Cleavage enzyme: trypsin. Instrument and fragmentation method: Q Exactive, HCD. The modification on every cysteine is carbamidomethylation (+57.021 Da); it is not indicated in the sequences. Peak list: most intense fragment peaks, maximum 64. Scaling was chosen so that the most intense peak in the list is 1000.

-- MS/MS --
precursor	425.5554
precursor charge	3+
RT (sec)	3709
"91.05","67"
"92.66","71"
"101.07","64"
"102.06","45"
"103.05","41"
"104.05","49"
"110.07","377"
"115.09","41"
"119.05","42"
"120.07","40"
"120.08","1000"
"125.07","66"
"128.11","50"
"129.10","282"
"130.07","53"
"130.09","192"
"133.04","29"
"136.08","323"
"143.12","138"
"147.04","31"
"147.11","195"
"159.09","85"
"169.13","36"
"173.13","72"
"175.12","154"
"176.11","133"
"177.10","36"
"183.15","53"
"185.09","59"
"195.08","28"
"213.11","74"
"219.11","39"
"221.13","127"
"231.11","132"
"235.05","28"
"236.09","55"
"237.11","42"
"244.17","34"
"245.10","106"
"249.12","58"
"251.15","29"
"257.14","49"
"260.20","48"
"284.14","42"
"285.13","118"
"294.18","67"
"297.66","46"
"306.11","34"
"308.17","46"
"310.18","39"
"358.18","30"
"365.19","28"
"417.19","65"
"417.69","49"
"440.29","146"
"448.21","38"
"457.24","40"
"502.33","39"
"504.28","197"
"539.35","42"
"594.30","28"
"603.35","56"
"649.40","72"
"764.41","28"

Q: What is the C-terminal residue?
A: That is lysine (K).

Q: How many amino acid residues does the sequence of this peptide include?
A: Length: 11 residues.

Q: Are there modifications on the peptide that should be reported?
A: Negative.

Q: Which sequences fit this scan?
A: DPQGLGLHFYK
Certainty: 99%

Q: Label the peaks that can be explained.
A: 101.07 imm Q, 110.07 imm H, 120.08 imm F, 129.10 y1-H2O, 130.09 y1-NH3, 136.08 imm Y, 147.11 y1, 185.09 a2, 195.08 b2-H2O, 297.66 y4++, 308.17 int(GLH), 310.18 y2, 457.24 y3, 594.30 y4, 764.41 y6